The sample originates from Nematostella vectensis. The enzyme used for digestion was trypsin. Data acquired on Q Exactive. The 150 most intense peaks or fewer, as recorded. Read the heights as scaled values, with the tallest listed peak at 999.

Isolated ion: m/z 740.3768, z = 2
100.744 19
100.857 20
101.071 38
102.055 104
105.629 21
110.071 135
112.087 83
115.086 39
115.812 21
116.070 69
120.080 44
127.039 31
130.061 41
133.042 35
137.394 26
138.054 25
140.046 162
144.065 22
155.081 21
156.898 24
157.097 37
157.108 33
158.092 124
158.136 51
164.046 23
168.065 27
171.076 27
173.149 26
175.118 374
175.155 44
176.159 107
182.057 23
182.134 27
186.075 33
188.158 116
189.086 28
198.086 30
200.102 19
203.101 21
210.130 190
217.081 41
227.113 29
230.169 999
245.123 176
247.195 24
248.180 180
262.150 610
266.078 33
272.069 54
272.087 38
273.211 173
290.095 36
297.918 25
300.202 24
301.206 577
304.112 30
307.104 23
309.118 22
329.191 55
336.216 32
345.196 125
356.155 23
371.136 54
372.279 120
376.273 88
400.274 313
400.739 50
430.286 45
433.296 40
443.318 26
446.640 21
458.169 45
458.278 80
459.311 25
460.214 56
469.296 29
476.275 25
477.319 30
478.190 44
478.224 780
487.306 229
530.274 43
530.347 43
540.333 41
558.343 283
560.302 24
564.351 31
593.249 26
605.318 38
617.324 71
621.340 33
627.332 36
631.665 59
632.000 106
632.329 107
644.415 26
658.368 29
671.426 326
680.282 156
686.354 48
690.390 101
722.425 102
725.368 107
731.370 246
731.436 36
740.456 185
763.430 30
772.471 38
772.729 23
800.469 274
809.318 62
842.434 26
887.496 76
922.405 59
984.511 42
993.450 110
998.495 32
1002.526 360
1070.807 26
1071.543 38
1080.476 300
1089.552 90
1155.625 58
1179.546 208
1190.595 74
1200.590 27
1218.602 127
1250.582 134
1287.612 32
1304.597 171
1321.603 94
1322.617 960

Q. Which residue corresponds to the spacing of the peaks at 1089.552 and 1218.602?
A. The match is glutamate (E): gap 129.050, residue mass 129.043.

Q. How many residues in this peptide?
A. Peptide length = 12 residues.

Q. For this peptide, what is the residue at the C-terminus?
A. The residue is arginine (R).

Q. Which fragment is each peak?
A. 230.169 is whole tag, 478.224 is y4, 262.150 is y2, 301.206 is b1, 175.118 is y1, 1002.526 is b8, 671.426 is b5, 400.274 is b2, 1080.476 is y10, 558.343 is b4, 800.469 is b6, 731.370 is precursor-H2O^2, 487.306 is b3, 1179.546 is y11, 245.123 is y2-NH3, 273.211 is a1, 680.282 is y6, 1218.602 is b10, 158.092 is y1-NH3, 372.279 is a2, 993.450 is y9, 102.055 is imm. E, 1089.552 is b9, 112.087 is imm. R-NH3, 887.496 is b7, 809.318 is y7, 922.405 is y8, 460.214 is y4-H2O, 530.347 is a4, 984.511 is b8-H2O, 540.333 is b4-H2O, 217.081 is internal ES, 272.087 is internal SDS-H2O, 772.471 is a6, 1071.543 is b9-H2O, 290.095 is internal SDS, 157.108 is y1-H2O, 1287.612 is b11-H2O, 304.112 is internal SES, 469.296 is b3-H2O, 189.086 is internal ES-CO, 1200.590 is b10-H2O, 593.249 is y5, 459.311 is a3

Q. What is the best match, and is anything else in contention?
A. (tmt)-AVSALESDSESR [0.99]

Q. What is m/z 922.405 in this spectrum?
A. m/z 922.405 is labelled y8, which refers to the last 8 residues (LESDSESR), charge 1+.

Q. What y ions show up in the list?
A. y1, y2, y4, y5, y6, y7, y8, y9, y10 and y11.

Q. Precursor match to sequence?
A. -1.7 ppm, based on a calculated m/z of 740.3781.